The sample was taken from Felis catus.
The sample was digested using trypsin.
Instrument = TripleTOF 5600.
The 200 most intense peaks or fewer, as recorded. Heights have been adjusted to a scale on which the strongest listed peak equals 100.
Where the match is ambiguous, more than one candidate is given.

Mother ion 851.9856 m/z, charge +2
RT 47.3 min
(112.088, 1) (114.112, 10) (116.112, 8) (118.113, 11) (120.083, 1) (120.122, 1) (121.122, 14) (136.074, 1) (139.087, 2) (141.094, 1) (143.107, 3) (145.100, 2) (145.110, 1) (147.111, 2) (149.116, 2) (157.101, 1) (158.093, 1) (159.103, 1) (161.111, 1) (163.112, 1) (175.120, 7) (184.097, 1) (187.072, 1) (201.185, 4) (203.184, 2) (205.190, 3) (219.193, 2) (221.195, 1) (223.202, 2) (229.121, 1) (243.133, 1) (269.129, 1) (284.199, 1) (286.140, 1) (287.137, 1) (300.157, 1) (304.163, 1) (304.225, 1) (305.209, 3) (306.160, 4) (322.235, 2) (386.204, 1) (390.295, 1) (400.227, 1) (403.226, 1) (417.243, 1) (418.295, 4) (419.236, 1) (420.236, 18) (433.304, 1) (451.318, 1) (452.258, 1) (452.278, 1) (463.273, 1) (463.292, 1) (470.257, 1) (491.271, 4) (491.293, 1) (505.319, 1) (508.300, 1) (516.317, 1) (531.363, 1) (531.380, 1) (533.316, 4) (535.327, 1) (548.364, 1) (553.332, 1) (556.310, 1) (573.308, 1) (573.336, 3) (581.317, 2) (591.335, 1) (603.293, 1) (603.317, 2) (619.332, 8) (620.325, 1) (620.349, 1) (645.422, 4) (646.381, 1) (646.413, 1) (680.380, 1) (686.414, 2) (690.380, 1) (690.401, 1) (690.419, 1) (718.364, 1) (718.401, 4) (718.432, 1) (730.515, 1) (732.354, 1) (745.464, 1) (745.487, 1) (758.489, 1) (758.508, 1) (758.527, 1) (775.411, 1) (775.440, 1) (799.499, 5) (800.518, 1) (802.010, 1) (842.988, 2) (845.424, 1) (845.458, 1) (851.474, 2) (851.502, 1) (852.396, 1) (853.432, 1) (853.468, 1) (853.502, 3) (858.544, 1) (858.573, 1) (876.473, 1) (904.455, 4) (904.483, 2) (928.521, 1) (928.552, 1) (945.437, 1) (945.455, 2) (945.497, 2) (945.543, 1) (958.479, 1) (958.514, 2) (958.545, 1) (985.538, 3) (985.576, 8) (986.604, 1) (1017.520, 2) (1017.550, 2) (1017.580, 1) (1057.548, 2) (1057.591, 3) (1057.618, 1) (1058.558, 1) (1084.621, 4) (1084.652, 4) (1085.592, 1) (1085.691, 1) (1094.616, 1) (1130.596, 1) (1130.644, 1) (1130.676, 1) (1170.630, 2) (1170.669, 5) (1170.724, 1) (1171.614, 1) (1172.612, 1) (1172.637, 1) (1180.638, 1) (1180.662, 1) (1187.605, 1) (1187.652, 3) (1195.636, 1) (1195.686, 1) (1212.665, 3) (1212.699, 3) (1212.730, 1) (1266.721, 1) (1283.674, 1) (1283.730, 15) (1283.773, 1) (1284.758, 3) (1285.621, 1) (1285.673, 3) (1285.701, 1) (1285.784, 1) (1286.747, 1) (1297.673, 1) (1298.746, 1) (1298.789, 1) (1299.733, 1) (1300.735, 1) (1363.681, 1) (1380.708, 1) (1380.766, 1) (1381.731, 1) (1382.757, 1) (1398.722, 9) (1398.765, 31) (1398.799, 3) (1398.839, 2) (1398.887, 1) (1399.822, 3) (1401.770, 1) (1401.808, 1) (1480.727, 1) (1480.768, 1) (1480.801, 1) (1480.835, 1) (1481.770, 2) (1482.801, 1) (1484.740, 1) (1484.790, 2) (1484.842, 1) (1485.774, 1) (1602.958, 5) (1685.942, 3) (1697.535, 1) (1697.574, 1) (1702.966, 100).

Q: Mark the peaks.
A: {"175.120": "y1 +R", "304.163": "y2 +E", "403.226": "y3 +V", "516.317": "y4 +L", "573.336": "y5 +G", "686.414": "y6 +L", "799.499": "y7 +L", "928.552": "y8 +E", "985.576": "y9 +G", "1084.621": "y10 +V", "1212.699": "y11 +Q", "1283.730": "y12 +A", "420.236": "b1 +[iTRAQ8plex]-D", "491.271": "b2 +A", "619.332": "b3 +Q", "718.401": "b4 +V", "775.411": "b5 +G", "904.455": "b6 +E", "1017.550": "b7 +L", "1130.644": "b8 +L", "1187.652": "b9 +G", "1300.735": "b10 +L", "1399.822": "b11 +V", "158.093": "y1-NH3", "287.137": "y2-NH3", "386.204": "y3-NH3", "556.310": "y5-NH3", "1195.686": "y11-NH3", "1266.721": "y12-NH3", "1170.630": "b9-NH3", "1382.757": "b11-NH3", "463.273": "a2", "591.335": "a3", "690.401": "a4", "876.473": "a6", "842.988": "precursor-H2O 2+", "1702.966": "precursor", "286.140": "int(VGE)", "300.157": "int(GEL)", "305.209": "cleaved tag", "114.112": "reporter", "116.112": "reporter", "118.113": "reporter", "120.122": "reporter", "121.122": "reporter"}

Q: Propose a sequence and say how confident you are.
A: [iTRAQ8plex]-DAQVGELLGLVER
Confidence: very high
Other candidates: none found

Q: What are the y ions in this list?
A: y1, y2, y3, y4, y5, y6, y7, y8, y9, y10, y11 and y12.

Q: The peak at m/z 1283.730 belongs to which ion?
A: m/z 1283.730 is due to y12, that is, the last 12 residues (AQVGELLGLVER), charge 1+.